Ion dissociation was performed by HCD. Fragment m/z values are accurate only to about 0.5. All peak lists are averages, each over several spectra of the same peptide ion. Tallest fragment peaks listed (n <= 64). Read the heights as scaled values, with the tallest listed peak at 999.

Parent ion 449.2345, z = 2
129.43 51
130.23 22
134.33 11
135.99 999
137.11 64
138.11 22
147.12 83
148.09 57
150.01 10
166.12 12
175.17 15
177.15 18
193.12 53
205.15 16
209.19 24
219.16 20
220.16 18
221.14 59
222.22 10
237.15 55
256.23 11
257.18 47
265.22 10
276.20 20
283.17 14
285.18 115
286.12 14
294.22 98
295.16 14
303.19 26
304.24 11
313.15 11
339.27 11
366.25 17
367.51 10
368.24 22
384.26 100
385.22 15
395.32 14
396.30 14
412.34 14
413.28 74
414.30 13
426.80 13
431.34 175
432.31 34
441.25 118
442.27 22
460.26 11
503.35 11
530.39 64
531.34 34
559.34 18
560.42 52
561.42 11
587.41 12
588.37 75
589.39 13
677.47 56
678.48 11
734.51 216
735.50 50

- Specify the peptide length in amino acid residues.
  Peptide length = 7 residues.

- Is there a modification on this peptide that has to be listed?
  The answer is no.

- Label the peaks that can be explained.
  y1 +K 147.12
y2 +F 294.22
y3 +H 431.34
y4 +V 530.39
y5 +F 677.47
y6 +G 734.51
b2 +YG 221.14
b3 +F 368.24
y2-H2O 276.20
y3-H2O 413.28
a2 193.12
y3 M+1 432.31
y5 M+1 678.48
y6 M+1 735.50

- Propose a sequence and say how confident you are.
  YGFVHFK (high)

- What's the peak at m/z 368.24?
  The peak at m/z 368.24 belongs to b3, i.e. the first 3 residues (YGF), charge 1+.

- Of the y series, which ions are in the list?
  y1, y2, y3, y4, y5 and y6.

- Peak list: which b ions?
  b2 and b3.